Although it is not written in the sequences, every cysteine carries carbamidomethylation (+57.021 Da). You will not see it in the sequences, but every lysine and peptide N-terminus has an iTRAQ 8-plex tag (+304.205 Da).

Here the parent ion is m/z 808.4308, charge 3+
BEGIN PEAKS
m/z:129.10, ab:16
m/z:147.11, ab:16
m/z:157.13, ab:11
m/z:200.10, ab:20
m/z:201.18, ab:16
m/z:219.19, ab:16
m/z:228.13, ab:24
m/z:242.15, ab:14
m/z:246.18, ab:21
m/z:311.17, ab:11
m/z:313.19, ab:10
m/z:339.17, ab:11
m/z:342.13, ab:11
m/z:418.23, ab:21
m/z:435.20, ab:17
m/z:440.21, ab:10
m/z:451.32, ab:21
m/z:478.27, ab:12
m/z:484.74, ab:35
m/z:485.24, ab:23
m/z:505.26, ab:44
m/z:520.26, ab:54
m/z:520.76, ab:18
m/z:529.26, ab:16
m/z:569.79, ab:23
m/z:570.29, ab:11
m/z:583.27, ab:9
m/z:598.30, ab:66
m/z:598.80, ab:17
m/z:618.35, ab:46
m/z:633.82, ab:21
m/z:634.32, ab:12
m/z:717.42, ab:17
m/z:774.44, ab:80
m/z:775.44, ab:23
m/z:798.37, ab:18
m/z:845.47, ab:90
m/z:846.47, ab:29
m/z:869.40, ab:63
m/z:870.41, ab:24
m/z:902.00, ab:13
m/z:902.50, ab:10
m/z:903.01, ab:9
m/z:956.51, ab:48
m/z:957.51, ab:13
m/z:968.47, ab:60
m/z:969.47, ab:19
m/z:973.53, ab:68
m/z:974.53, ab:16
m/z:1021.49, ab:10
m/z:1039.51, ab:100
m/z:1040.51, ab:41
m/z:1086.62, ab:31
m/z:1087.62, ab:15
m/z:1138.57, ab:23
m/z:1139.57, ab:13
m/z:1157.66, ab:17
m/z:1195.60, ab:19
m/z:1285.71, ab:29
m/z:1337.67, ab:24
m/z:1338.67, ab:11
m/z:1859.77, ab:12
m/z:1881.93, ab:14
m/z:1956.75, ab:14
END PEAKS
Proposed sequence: T[Phospho]S[Phospho]KAVEAWM[Oxidation]LAK
Estimated confidence: probable
Lower-ranked matches: none
Mods: phosphorylation on T1, phosphorylation on S2 and oxidation on M9; Molecular formula: C81[13C]21H173N24[15N]3O33P2S; Mass error: +8.5 ppm; Intensity explained: 29%
Fragment assignments:
| m/z | ion |
|---|---|
| 451.32 | y1 |
| 484.74 | y5++ |
| 505.26 | y2-NH3 |
| 520.26 | y6++ |
| 618.35 | y3-NH3 |
| 634.32 | y8++ |
| 902.50 | b10-H3PO4++ |
| 968.47 | y5 |
| 1039.51 | y6 |
| 1040.51 | y6 13C |
| 1138.57 | b4-H2O |
| 1139.57 | b4-H2O 13C |
| 1157.66 | b5-H3PO4 |

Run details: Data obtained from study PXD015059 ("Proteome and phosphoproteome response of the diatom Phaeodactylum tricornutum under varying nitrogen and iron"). Sample source (organism): Phaeodactylum tricornutum. For these measurements the instrument was LTQ Orbitrap Velos. The fragment scans are low resolution (about ±0.5 m/z).